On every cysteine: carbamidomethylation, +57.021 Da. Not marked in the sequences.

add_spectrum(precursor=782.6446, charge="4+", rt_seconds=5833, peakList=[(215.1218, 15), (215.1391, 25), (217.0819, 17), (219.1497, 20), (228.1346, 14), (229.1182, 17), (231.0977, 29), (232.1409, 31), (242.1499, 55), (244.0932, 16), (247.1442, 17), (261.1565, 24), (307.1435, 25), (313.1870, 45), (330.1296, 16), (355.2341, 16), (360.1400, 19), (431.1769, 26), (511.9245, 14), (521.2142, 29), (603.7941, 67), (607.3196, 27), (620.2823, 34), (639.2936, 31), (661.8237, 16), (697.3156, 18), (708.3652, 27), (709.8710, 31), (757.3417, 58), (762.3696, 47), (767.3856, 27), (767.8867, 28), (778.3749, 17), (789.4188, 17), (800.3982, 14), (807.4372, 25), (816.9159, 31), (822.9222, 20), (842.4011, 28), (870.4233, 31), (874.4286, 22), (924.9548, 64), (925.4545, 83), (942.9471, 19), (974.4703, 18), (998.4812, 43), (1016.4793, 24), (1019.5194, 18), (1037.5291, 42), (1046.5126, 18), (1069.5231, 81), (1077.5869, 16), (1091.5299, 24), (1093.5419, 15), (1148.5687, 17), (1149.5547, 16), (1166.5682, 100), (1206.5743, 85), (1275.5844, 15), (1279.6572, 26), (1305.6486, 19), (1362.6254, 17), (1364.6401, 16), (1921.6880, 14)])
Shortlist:
#1 LQVEHTVTEEITDVDLVHAQLHVCEGR: 0.99
Modifications: only the fixed ones
Formula: C133H215N39O46S
Calculated mass: 3126.5404 Da
Protein: Pyruvate carboxylase (LOC127379184, A0A8C4HME9)
Protein positions: 347-373
Taxon: Dicentrarchus labrax
Residues whose order the peaks leave open: L1-Q2, V3-H5, T8-E9, C24-E25, G26-R27
What each peak is: 232.1409 (y(2)) | 521.2142 (y(4)) | 620.2823 (y(5)) | 757.3417 (y(6)) | 870.4233 (y(7)) | 998.4812 (y(8)) | 1069.5231 (y(9)) | 1206.5743 (y(10)) | 603.7941 (y(10) 2+) | 1305.6486 (y(11)) | 709.8710 (y(12) 2+) | 767.3856 (y(13) 2+) | 511.9245 (y(13) 3+) | 816.9159 (y(14) 2+) | 874.4286 (y(15) 2+) | 924.9548 (y(16) 2+) | 242.1499 (b(2)) | 607.3196 (b(5)) | 708.3652 (b(6)) | 807.4372 (b(7)) | 1037.5291 (b(9)) | 1166.5682 (b(10)) | 1279.6572 (b(11)) | 789.4188 (b(7)-H2O) | 1019.5194 (b(9)-H2O) | 1148.5687 (b(10)-H2O) | 215.1391 (int. IT) | 217.0819 (int. TD) | 228.1346 (int. QV) | 229.1182 (int. VE) | 231.0977 (int. TE) | 313.1870 (int. AQL) | 330.1296 (int. DVD) | 360.1400 (int. TEE) | 431.1769 (int. TDVD) | 767.8867 (y(13) 2+ 13C) | 925.4545 (y(16) 2+ 13C)

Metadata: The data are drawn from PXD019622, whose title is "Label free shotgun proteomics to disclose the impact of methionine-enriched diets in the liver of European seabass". Species: Dicentrarchus labrax. Conditions of this sample: material: liver; time: 85 days of feeding. The digest was prepared with trypsin. The spectra were recorded on Q Exactive.